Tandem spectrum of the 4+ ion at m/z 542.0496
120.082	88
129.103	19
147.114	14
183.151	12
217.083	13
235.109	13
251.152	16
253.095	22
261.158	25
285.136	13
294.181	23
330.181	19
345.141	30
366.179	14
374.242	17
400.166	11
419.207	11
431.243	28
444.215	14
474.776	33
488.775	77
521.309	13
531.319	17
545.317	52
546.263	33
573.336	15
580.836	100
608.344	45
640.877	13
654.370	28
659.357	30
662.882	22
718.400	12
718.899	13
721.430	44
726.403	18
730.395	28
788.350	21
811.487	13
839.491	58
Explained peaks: 147.114 y1, 294.181 y2, 431.243 y3, 659.357 y5, 330.181 y5^2, 730.395 y6, 419.207 b3, 726.403 b6, 839.491 b7, 488.775 b8^2, 545.317 b9^2, 580.836 b10^2, 654.370 b11^2, 718.400 b12^2, 129.103 y1-18, 235.109 a2, 811.487 a7, 251.152 int LH, 253.095 int DH, 285.136 int HF, 366.179 int LDH, 400.166 int DHF, 120.082 immonium F, 718.899 b12^2 13C
Peptide: FDRPPLLHLAFQALDHFK
ID confidence: 99%
Alternative assignments: none
Elemental formula: C104H153N27O24 | Calculated mass: 2164.1582 Da | Intensity explained: 66% | Bond coverage: 12 of 17

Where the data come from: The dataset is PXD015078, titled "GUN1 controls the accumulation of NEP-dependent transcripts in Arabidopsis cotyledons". Sample species: Arabidopsis thaliana. Soluble protein extracts from 6-day-old seedlings grown on plates with or without the plastid translation inhibitor lincomycin were analysed by DDA proteomics to find chloroplast transit peptide fragments. Wild type and gun1 mutants were compared; the runs here are wild type (Col-0) only. The sample: strain: Col-0; genotype: wild type; material: seedlings (cotyledons); treatment: lincomycin; time: 6 days after sowing; extract: soluble protein fraction. Peptides were produced with trypsin as the protease. Instrument: Q Exactive.